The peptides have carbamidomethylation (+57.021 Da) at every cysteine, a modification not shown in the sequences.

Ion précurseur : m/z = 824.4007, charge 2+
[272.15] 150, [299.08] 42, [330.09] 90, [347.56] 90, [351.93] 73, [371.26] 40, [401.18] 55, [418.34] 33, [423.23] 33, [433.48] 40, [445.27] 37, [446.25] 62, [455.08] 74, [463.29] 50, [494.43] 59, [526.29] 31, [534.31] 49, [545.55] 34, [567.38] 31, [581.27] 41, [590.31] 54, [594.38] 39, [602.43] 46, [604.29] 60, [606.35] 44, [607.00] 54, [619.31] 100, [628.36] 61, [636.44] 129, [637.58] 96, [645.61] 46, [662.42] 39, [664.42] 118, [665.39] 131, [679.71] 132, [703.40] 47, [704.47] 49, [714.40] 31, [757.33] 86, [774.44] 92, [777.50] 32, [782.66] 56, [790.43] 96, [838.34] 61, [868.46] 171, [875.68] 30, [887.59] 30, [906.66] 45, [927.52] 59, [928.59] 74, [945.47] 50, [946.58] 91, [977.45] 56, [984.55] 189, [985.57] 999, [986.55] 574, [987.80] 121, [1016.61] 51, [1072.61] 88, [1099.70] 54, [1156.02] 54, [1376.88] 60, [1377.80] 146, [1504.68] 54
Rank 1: GFW(diox)AGLPLAVCGDPR (prob. 0.40); or something unlisted (prob. 0.60)
Precursor neutral mass: 1646.787 Da
Annotation:
- 272.15: y2
- 423.23: b3
- 494.43: b4
- 604.29: y5
- 636.44: a6
- 664.42: b6
- 703.40: y6
- 757.33: y7-NH3
- 774.44: y7
- 887.59: y8
- 927.52: b9-H2O
- 945.47: b9
- 984.55: y9
- 1016.61: a10
- 1376.88: b13

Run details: Material from Sus scrofa domesticus was analysed. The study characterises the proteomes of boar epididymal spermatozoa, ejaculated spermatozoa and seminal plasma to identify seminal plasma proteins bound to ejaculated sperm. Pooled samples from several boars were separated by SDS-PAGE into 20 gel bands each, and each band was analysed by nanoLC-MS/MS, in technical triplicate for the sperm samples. Sample conditions: strain: Pietrain; material: ejaculated spermatozoa; health: mature fertile; fraction: gel band 17; extract: SDS extraction, SDS-PAGE in-gel tryptic digest. Protein cleavage by trypsin. The measurements used LTQ Orbitrap Velos as the mass spectrometer and CID for fragmentation. Fragment m/z values are accurate only to about 0.5.